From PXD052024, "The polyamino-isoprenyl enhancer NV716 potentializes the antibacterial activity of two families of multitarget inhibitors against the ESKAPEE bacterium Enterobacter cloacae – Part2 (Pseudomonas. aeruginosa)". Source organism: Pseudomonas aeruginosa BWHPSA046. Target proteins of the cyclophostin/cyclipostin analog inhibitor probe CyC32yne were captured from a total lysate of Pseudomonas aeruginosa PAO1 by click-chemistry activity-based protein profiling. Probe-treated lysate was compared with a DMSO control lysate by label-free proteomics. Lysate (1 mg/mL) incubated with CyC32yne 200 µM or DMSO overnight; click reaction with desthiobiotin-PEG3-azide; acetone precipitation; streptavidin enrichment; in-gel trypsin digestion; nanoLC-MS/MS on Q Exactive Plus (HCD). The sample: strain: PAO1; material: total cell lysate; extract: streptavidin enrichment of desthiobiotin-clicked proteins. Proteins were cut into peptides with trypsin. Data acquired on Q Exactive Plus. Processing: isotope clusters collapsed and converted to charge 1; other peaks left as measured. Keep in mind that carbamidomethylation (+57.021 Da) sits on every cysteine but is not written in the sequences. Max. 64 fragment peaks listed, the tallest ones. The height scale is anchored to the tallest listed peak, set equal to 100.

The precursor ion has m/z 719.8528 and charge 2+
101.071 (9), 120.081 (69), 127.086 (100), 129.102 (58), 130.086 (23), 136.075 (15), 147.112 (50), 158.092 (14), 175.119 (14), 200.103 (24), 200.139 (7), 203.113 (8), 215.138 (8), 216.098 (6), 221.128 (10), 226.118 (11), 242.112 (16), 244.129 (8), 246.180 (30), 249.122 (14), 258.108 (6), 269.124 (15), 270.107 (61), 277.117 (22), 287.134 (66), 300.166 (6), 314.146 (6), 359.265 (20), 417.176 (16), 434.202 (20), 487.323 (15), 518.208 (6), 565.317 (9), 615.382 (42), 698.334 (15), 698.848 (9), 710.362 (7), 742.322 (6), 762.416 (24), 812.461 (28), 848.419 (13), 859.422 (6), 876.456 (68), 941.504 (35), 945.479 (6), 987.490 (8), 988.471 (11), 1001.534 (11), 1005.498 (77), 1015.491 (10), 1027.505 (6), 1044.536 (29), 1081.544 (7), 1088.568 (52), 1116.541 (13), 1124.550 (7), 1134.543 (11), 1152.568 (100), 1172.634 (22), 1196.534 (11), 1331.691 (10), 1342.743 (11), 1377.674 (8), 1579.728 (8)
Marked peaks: {"imm Q": 101.071, "imm F": 120.081, "y1-H2O": 129.102, "y1-NH3": 130.086, "y1": 147.112, "int AQ": 200.103, "y2": 246.180, "int FE-CO": 249.122, "b2-H2O": 269.124, "b2-NH3": 270.107, "int FE": 277.117, "b2": 287.134, "y3": 359.265, "b3-NH3": 417.176, "b3": 434.202, "y4": 487.323, "y6": 615.382, "y7": 762.416, "y8-CH4SO": 812.461, "y8": 876.456, "y9-CH4SO": 941.504, "y9-H2O": 987.490, "y9-NH3": 988.471, "y9": 1005.498, "y10-CH4SO": 1088.568, "y10": 1152.568}
Hits:
1. DK[Carbamyl]FENM[Oxidation]GAQLVK	90%
Modified residues: carbamylation on K2 and oxidation on M6
Formula: C61H99N17O21S
Theoretical neutral mass: 1437.6922 Da
Explained intensity: 67%
From protein: Chaperonin GroEL (groEL, P30718)
Protein's organism: Pseudomonas aeruginosa
Precursor neutral mass: 1437.691 Da
Stretches of unproven order: D1-K2, G7-A8